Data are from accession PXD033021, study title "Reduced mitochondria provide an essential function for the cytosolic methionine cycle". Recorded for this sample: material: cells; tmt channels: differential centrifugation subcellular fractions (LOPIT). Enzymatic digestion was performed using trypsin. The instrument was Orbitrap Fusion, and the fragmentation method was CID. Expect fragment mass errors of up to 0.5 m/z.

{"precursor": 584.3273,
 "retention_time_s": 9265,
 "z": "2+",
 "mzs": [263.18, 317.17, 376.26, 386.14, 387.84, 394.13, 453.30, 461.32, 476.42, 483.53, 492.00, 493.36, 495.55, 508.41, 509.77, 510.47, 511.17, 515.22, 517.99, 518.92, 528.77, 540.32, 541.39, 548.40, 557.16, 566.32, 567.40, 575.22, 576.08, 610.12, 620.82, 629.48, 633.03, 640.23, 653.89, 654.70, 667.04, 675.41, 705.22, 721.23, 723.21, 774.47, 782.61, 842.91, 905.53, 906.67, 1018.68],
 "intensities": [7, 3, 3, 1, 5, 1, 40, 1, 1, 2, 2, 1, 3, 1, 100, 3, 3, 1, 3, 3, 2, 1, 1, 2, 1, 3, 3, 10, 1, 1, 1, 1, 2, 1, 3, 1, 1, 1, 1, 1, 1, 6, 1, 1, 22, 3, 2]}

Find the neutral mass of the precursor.
Computed: 1166.640 Da. Method: (m/z − 1.00728) × 2.

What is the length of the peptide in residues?
The peptide has 8 residues.

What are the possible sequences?
1. [+229.1629]-FVAQVMIM | 0.99

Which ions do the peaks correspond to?
263.18 is y2 | 376.26 is y3-H2O | 575.22 is prec-H2O^2 | 905.53 is b6 | 906.67 is b6 M+1 | 1018.68 is b7

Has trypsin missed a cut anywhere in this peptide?
None present.

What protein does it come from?
Elongation factor 1-alpha (PAPYR_8223, A0ABQ8UB07), residues 336 to 343 (not unique: other genes encoding it, 1).

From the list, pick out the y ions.
y2.